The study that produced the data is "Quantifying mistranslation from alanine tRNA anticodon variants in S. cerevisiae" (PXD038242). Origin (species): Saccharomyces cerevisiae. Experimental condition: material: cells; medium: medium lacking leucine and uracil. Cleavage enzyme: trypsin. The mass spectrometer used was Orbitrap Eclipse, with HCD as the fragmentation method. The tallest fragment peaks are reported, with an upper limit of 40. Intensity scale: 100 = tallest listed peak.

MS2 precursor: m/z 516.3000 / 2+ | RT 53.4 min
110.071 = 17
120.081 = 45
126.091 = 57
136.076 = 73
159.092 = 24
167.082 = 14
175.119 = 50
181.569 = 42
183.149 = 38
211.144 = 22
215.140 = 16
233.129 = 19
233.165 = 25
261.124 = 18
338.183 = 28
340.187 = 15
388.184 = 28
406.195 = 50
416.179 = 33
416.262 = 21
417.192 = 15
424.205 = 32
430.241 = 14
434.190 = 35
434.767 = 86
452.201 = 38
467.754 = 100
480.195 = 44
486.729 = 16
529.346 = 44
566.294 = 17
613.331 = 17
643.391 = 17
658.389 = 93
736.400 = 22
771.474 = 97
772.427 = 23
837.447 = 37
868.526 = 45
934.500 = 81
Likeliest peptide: YPLELIQR
Estimated confidence: very high
Mods: none
Formula: C48H78N12O13
Error: +4.2 ppm
Share of listed intensity explained: 37%
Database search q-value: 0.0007
Protein: Serine/threonine-protein kinase TOR1 (TOR1, P35169)
Taxon: Saccharomyces cerevisiae
Neutral mass: 1030.585 Da
Order not fixed by the main ion series: I6-Q7
Marked peaks: y6 = 771.474, y5 = 658.389, y7++ = 434.767, Y immonium = 136.076, y1 = 175.119, y7 = 868.526, y4 = 529.346, y3 = 416.262, a2 = 233.129, b2 = 261.124, int. PLE = 340.187